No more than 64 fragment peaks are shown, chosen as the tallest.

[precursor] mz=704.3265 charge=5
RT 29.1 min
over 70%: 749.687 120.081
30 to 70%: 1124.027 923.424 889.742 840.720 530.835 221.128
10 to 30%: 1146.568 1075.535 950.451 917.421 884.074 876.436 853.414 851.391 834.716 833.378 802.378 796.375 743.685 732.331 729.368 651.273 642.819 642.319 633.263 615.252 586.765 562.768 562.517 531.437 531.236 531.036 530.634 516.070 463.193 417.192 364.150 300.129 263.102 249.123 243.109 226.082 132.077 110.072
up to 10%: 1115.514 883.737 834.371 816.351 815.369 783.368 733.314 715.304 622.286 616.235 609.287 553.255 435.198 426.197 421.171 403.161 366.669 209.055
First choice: NQGYSTVTFDGTPSYGHTPSHHAAQFPNHSFK 0.99
Modified residues: none
Formula: C157H217N45O49
Calculated mass: 3516.5872 Da
Error: +2.5 ppm
Bond coverage: 17 of 31
Protein's organism: Homo sapiens
Measured neutral mass: 3516.596 Da
Ion assignments:
110.072	immonium H
120.081	immonium F
221.128	TF-CO internal
226.082	b2-NH3
243.109	b2
249.123	TF internal
263.102	FD internal
300.129	b3
364.150	TFD internal
421.171	TFDG internal
435.198	a4
463.193	b4
633.263	b6-H2O
642.319	y11++
642.819	y11++ isotope
651.273	b6
729.368	y6
732.331	b7-H2O
733.314	b7-NH3
749.687	y20+++
783.368	y21+++
802.378	y22+++
833.378	b8-H2O
834.371	b8-NH3
840.720	y23+++
851.391	b8
853.414	y15++
876.436	y7
889.742	y24+++
923.424	y25+++
950.451	y17++
1075.535	y9
1115.514	y20-NH3++
1124.027	y20++
1146.568	y10

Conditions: The sample was taken from Homo sapiens. Digestion was done with trypsin. Frag. method: HCD.